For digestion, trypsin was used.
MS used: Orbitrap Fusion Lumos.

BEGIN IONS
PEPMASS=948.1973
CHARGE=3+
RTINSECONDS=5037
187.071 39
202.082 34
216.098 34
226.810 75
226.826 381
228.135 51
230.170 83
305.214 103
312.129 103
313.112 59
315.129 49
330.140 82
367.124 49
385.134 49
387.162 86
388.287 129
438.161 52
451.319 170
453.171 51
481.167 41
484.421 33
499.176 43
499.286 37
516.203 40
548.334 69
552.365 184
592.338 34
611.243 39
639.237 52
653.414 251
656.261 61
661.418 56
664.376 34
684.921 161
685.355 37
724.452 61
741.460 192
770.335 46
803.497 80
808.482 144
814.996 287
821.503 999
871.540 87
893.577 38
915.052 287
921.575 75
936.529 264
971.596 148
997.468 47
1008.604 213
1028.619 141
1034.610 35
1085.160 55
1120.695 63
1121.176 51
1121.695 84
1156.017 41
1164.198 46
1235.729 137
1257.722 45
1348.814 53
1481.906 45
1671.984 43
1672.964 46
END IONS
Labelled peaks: {"451.319": "y1+ +K[+304.2071]", "552.365": "y2+ +T", "653.414": "y3+ +T", "724.452": "y4+ +A", "821.503": "y5+ +P", "936.529": "y6+ +D", "684.921": "y7++ +K[+304.2071]", "1481.906": "y8+ +L", "741.460": "y8++", "814.996": "y9++ +F", "871.540": "y10++ +L", "915.052": "y11++ +S", "971.596": "y12++ +L", "1028.619": "y13++ +N", "1085.160": "y14++ +L", "1164.198": "y16++ +SA", "202.082": "b2+ +NS", "330.140": "b3+ +Q", "387.162": "b4+ +G", "516.203": "b5+ +E", "803.497": "y5-H2O+", "312.129": "b3-H2O+", "313.112": "b3-NH3+", "499.176": "b5-NH3+", "656.261": "b7-H2O+", "770.335": "b8-NH3+", "187.071": "internal GE", "216.098": "internal SQ", "228.135": "internal LN", "315.129": "internal QGE", "548.334": "internal K[+304.2071]D", "661.418": "internal LK[+304.2071]D", "808.482": "internal FLK[+304.2071]D", "305.214": "cleaved tag"}
Putative IDs:
#1 NSQGESALNLSLFLK[+304.2071]DPATTK[+304.2071], 0.99
PTMs: a TMTpro tag on K15 and a TMTpro tag on K21 | Calculated mass: 2841.5733 Da | Mass error: -1.1 ppm | Backbone bonds with an ion: 18 of 20 | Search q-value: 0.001 | Order not shown by the fragments: N1-S2, S6-A7